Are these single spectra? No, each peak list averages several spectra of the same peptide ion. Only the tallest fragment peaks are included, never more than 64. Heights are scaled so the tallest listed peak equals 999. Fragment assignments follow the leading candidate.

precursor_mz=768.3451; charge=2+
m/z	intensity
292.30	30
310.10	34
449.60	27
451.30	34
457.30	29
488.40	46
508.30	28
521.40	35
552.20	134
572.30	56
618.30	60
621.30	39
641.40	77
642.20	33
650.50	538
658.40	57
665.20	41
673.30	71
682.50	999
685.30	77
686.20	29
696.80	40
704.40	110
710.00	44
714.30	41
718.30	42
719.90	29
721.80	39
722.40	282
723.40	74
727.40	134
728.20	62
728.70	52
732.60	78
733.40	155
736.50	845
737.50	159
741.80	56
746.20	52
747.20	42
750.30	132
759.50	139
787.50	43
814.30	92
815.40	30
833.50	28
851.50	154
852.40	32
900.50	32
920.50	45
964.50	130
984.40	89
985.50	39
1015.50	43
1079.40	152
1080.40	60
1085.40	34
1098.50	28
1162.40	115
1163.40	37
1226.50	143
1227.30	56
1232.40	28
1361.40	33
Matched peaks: 451.30 is y3+ +M(ox)ER, 552.20 is y4+ +T, 665.20 is y5+ +L, 722.40 is y6+ +G, 851.50 is y7+ +E, 964.50 is y8+ +L, 1079.40 is y9+ +D, 1226.50 is y10+ +M(ox), 682.50 is y11++ +H, 310.10 is b3+ +TAH, 457.30 is b4+ +M(ox), 572.30 is b5+ +D, 685.30 is b6+ +L, 814.30 is b7+ +E, 984.40 is b9+ +GL, 1085.40 is b10+ +T, 1232.40 is b11+ +M(ox), 1361.40 is b12+ +E, 704.40 is y6-H2O+, 759.50 is p-H2O++, 686.20 is b6+ iso1, 723.40 is y6+ iso1, 815.40 is b7+ iso1, 852.40 is y7+ iso1, 985.50 is b9+ iso1, 1080.40 is y9+ iso1, 1227.30 is y10+ iso1
Peptide call: TAHM(ox)DLEGLTM(ox)ER
How sure: 99%
Not ruled out: none found
PTMs: oxidation on M4 and oxidation on M11
Elemental formula: C61H102N18O24S2
Protein: Argininosuccinate synthase (arg12, O94354)
Position in protein: 291-303
Residues whose order the peaks leave open: T1-A2

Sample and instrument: Organism(s): Schizosaccharomyces pombe. Precursors were fragmented using CID. Fragments were measured at unit resolution, so match them within 0.5 m/z.